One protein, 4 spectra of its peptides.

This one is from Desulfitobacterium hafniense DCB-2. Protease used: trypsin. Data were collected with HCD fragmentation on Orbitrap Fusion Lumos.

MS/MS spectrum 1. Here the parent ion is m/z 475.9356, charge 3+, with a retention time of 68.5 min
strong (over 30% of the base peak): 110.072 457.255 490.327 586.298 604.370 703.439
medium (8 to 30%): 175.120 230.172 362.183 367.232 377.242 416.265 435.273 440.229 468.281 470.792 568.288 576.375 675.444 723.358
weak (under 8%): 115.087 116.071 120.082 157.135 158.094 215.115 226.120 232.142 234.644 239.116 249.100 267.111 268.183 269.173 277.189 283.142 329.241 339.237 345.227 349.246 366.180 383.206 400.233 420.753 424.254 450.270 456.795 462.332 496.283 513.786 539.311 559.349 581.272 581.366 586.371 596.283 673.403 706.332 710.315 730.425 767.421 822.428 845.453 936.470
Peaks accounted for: 175.120: y1 +R; 400.233: y3 +PQ; 457.255: y4 +G; 586.298: y5 +E; 723.358: y6 +H; 362.183: y6++; 822.428: y7 +V; 936.470: y8 +N; 377.242: b1 +[TMT6plex]-F; 490.327: b2 +L; 604.370: b3 +N; 703.439: b4 +V; 420.753: b5++ +H; 513.786: b7++ +EG; 158.094: y1-NH3; 383.206: y3-NH3; 440.229: y4-NH3; 568.288: y5-H2O; 706.332: y6-NH3; 349.246: a1; 462.332: a2; 576.375: a3; 675.444: a4; 226.120: PQ internal; 239.116: HE-CO internal; 249.100: HE-H2O internal; 267.111: HE internal; 283.142: GPQ internal; 366.180: VHE internal; 110.072: imm(H); 120.082: imm(F); 230.172: tag ion
ID: [TMT6plex]-FLNVHEGPQR
How sure: 99%

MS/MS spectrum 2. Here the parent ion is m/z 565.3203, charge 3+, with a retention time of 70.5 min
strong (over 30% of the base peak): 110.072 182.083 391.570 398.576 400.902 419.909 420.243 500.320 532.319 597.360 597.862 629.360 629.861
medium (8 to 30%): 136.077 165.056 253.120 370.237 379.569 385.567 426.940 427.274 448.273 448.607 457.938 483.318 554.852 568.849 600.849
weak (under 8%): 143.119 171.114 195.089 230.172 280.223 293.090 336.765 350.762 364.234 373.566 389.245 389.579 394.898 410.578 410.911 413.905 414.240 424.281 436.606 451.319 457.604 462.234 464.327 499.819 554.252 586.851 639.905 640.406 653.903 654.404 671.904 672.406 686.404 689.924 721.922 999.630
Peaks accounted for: 182.083: y1 +Y; 253.120: y2 +A; 350.762: b2++ +[TMT6plex]-K[TMT6plex]L; 424.281: b3++ +M[Oxidation]; 532.319: b5++ +TD; 600.849: b6++ +H; 629.360: b7++ +G; 999.630: b5-CH4SO; 110.072: imm(H); 136.077: imm(Y); 230.172: tag ion; 629.861: b7++ isotope
ID: [TMT6plex]-K[TMT6plex]LM[Oxidation]TDHGLAAY
How sure: 99%

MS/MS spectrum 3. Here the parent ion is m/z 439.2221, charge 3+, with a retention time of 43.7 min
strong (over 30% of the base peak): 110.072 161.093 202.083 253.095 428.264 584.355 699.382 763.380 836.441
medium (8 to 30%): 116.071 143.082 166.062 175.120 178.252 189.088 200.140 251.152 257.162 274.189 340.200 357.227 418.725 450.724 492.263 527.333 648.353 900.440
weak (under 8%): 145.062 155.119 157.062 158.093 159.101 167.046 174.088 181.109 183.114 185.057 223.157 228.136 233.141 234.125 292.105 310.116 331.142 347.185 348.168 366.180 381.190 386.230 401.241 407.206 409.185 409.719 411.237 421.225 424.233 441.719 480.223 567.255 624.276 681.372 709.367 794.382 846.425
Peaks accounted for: 175.120: y1 +R; 274.189: y2 +V; 421.225: y3 +M[Oxidation]; 492.263: y4 +A; 648.353: y6 +GV; 763.380: y7 +D; 900.440: y8 +H; 450.724: y8++; 189.088: b2 +TS; 158.093: y1-NH3; 257.162: y2-NH3; 357.227: y3-CH4SO; 428.264: y4-CH4SO; 527.333: y5-CH4SO; 584.355: y6-CH4SO; 699.382: y7-CH4SO; 836.441: y8-CH4SO; 418.725: y8-CH4SO++; 441.719: y8-H2O++; 161.093: a2; 228.136: GVA internal; 310.116: HDG internal; 366.180: IHD internal; 409.185: HDGV internal; 480.223: NIHD internal; 110.072: imm(H)
ID: TSNIHDGVAM[Oxidation]VR
How sure: 99%

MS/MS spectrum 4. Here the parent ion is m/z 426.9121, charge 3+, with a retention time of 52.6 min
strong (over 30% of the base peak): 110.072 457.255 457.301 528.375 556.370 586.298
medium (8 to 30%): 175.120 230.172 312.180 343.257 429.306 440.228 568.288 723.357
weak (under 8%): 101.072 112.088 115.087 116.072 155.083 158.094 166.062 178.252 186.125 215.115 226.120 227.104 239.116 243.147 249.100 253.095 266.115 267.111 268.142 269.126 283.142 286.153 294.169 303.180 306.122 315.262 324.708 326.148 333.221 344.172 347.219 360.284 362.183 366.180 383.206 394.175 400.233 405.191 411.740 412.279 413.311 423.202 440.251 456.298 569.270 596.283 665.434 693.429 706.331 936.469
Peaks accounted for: 175.120: y1 +R; 303.180: y2 +Q; 400.233: y3 +P; 457.255: y4 +G; 586.298: y5 +E; 723.357: y6 +H; 362.183: y6++; 936.469: y8 +NV; 343.257: b1 +[TMT6plex]-L; 457.301: b2 +N; 556.370: b3 +V; 693.429: b4 +H; 347.219: b4++; 411.740: b5++ +E; 440.251: b6++ +G; 158.094: y1-NH3; 286.153: y2-NH3; 383.206: y3-NH3; 440.228: y4-NH3; 568.288: y5-H2O; 569.270: y5-NH3; 706.331: y6-NH3; 315.262: a1; 429.306: a2; 528.375: a3; 665.434: a4; 155.083: GP internal; 226.120: PQ internal; 239.116: HE-CO internal; 249.100: HE-H2O internal; 267.111: HE internal; 283.142: GPQ internal; 366.180: VHE internal; 423.202: VHEG internal; 101.072: imm(Q); 110.072: imm(H); 112.088: imm(R-NH3); 230.172: tag ion
ID: [TMT6plex]-LNVHEGPQR
How sure: 99%

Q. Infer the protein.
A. Peptidase M24 (Dhaf_4587, B8FWU0).

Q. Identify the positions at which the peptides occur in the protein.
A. KLMTDHGLAAY (12-22), TSNIHDGVAMVR (312-323), FLNVHEGPQR (474-483), LNVHEGPQR (475-483).

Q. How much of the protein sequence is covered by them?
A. Out of 590 residues, 33; that is 6%.